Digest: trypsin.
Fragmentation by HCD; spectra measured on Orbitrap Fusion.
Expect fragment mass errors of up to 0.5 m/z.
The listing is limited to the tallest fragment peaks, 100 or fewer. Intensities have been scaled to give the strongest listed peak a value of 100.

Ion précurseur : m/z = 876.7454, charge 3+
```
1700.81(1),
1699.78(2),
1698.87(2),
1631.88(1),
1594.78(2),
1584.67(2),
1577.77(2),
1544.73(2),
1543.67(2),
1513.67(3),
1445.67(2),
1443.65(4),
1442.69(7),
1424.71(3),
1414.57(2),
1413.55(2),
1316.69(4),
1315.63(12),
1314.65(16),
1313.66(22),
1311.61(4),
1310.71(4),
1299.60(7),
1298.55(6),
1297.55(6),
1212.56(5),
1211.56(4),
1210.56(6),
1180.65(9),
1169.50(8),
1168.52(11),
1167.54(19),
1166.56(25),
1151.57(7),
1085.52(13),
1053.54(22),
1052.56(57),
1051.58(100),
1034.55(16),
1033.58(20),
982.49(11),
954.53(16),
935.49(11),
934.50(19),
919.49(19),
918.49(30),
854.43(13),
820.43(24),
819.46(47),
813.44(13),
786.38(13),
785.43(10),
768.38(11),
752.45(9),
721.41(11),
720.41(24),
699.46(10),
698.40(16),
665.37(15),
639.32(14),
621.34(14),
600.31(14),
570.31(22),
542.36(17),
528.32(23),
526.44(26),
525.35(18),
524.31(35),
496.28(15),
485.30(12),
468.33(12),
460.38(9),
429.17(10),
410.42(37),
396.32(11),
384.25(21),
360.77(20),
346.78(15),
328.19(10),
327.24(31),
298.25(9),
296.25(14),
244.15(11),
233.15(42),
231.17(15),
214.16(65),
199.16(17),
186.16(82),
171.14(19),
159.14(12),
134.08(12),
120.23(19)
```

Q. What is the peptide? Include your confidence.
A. NVLGWQDANSTEFDPTTSHPVVVD (secure)

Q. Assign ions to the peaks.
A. 120.23: immonium F; 134.08: y1; 159.14: immonium W; 186.16: a2; 214.16: b2; 233.15: y2; 327.24: b3; 384.25: b4; 526.44: y10^2; 528.32: y5; 542.36: a5; 570.31: b5; 665.37: y6; 698.40: b6; 752.45: y7; 785.43: a7; 813.44: b7; 954.53: y9; 982.49: b18^2; 1033.58: y10-H2O; 1034.55: y10-H2O iso1; 1051.58: y10; 1052.56: y10 iso1; 1085.52: b10; 1151.57: y21^2; 1166.56: y11; 1167.54: y11 iso1; 1297.55: b12-H2O; 1313.66: y12; 1314.65: y12 iso1; 1424.71: y13-H2O; 1442.69: y13; 1443.65: y13 iso1; 1543.67: y14; 1544.73: y14 iso1; 1577.77: b14

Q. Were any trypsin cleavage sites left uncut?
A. None.

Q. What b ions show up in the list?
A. b2, b3, b4, b5, b6, b7, b10, b14 and b18.